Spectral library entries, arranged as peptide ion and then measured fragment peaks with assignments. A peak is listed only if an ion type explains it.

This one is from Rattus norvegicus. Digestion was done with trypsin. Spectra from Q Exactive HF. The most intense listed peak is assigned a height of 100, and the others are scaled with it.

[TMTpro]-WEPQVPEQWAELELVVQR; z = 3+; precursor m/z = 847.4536
159.092 <15> <imm. W>,
175.119 <17> <y1>,
199.108 <9> <int. EP-CO>,
226.119 <15> <int. PQ>,
227.103 <18> <int. EP>,
243.134 <4> <int. EL>,
258.108 <4> <int. EQ>,
286.150 <7> <y2-NH3>,
303.178 <6> <y2>,
305.214 <5> <cleaved tag>,
355.161 <34> <int. EPQ>,
402.246 <13> <y3>,
463.299 <5> <a1>,
491.294 <23> <b1>,
501.314 <11> <y4>,
541.241 <5> <int. PEQW>,
592.341 <7> <a2>,
612.278 <5> <int. PEQWA>,
614.398 <19> <y5>,
620.336 <100> <b2>,
717.389 <8> <b3>,
741.321 <6> <int. PEQWAE>,
743.440 <21> <y6>,
817.452 <17> <a4>,
845.447 <74> <b4>,
856.525 <11> <y7>,
916.521 <7> <a5>,
944.516 <22> <b5>,
985.568 <11> <y8>,
1056.605 <53> <y9>,
1579.816 <4> <y13-NH3>
Estimated probability: 99%

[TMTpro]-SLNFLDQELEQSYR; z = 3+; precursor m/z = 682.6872
120.081 <73> <imm. F>,
136.076 <3> <imm. Y>,
158.092 <3> <y1-NH3>,
175.119 <12> <y1>,
215.139 <2> <int. EL-CO>,
229.118 <3> <int. LD>,
240.098 <3> <int. QE-H2O>,
243.134 <2> <int. EL>,
244.093 <8> <int. DQ>,
258.108 <5> <int. QE>,
305.214 <2> <cleaved tag>,
321.156 <3> <y2-NH3>,
338.182 <6> <y2>,
373.135 <5> <int. DQE>,
376.187 <3> <int. FLD>,
392.246 <14> <b1>,
408.188 <2> <y3-NH3>,
425.214 <11> <y3>,
477.335 <2> <a2>,
487.320 <2> <b2-H2O>,
505.330 <16> <b2>,
517.748 <3> <y8-H2O 2+>,
535.262 <2> <y4-H2O>,
536.245 <4> <y4-NH3>,
553.272 <19> <y4>,
591.378 <6> <a3>,
619.373 <100> <b3>,
664.305 <4> <y5-H2O>,
665.287 <2> <y5-NH3>,
738.447 <19> <a4>,
766.441 <75> <b4>,
778.371 <2> <y6-NH3>,
795.399 <44> <y6>,
851.531 <3> <a5>,
862.499 <2> <b5-NH3>,
879.525 <15> <b5>,
906.428 <6> <y7-H2O>,
924.441 <26> <y7>,
977.525 <2> <b6-NH3>,
994.552 <16> <b6>,
1034.489 <3> <y8-H2O>,
1035.474 <17> <y8-NH3>,
1052.500 <21> <y8>,
1122.613 <3> <b7>,
1149.516 <3> <y9-H2O>,
1150.503 <6> <y9-NH3>,
1167.527 <41> <y9>,
1251.653 <6> <b8>,
1280.612 <5> <y10>
Estimated probability: 99%

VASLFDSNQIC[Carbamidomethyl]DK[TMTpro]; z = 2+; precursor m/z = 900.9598
120.081 <10> <imm. F>,
143.118 <6> <a2>,
171.113 <13> <b2>,
173.128 <10> <int. SL-CO>,
201.123 <8> <int. SL>,
233.165 <3> <int. LF-CO>,
240.134 <20> <b3-H2O>,
243.109 <3> <int. NQ>,
254.150 <9> <int. ASL-H2O>,
258.145 <25> <b3>,
261.160 <3> <int. LF>,
263.102 <4> <int. FD>,
272.159 <5> <int. ASL>,
305.214 <7> <cleaved tag>,
330.141 <3> <int. SNQ>,
343.234 <6> <a4>,
348.192 <3> <int. SLF>,
353.218 <9> <b4-H2O>,
371.228 <3> <b4>,
376.187 <4> <int. LFD>,
419.229 <4> <int. ASLF>,
445.167 <5> <int. DSNQ>,
451.320 <33> <y1>,
463.218 <5> <int. SLFD>,
566.347 <24> <y2>,
708.367 <3> <y3-H2O>,
726.377 <100> <y3>,
839.461 <50> <y4>,
949.509 <3> <y5-H2O>,
950.493 <12> <y5-NH3>,
962.458 <4> <b9>,
967.520 <15> <y5>,
1064.537 <3> <y6-NH3>,
1081.563 <16> <y6>,
1151.569 <4> <y7-NH3>,
1168.594 <19> <y7>,
1265.612 <3> <y8-H2O>,
1266.596 <6> <y8-NH3>,
1283.622 <21> <y8>,
1413.665 <3> <y9-NH3>,
1430.691 <12> <y9>
Estimated probability: 99%